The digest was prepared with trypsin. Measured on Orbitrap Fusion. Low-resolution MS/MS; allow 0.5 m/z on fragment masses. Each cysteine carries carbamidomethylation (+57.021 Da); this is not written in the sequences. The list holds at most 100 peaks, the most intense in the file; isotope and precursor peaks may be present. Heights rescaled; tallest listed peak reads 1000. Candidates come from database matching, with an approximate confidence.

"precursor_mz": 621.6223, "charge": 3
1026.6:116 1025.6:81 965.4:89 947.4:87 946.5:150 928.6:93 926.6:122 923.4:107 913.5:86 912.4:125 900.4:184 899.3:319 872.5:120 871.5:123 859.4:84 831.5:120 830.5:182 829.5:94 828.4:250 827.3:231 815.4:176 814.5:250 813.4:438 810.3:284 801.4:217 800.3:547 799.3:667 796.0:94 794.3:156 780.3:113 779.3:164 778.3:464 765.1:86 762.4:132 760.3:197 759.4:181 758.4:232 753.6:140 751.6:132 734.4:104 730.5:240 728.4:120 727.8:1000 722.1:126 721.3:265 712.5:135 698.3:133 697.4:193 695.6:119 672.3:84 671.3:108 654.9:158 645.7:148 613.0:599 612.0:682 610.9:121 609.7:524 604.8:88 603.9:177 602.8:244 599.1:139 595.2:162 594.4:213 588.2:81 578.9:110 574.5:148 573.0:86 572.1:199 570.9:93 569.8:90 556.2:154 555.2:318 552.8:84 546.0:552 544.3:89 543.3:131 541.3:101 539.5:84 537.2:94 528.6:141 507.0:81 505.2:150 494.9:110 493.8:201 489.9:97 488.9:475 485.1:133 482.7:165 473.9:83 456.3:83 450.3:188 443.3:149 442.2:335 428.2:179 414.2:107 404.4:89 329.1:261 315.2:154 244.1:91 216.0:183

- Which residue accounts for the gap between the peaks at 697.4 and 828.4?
  The gap is 131.0, which matches methionine (M), residue mass 131.0.

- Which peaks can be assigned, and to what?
  244.1 y2 +PK | 505.2 y4 +TC | 721.3 y6 +TD | 778.3 y7 +G | 654.9 y12++ | 555.2 b7 | 697.4 b9 +AA | 828.4 b10 +M | 899.3 b11 +A | 450.3 b11++ | 543.3 b12++ +W | 730.5 b16++ | 537.2 b7-H2O | 556.2 b7 M+1 | 722.1 y6 M+1 | 779.3 y7 M+1 | 829.5 b10 M+1 | 900.4 b11 M+1

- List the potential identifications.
  AGGAQAVAAMAWGTDTCPK - 99%

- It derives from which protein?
  histidinol dehydrogenase (KP509_29G061700, A0A8T2R976), residues 252 to 270.

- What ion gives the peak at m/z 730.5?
  mz=730.5; ion=b16++; description=the first 16 residues (AGGAQAVAAMAWGTDT), charge 2+

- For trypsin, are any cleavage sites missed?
  No, none.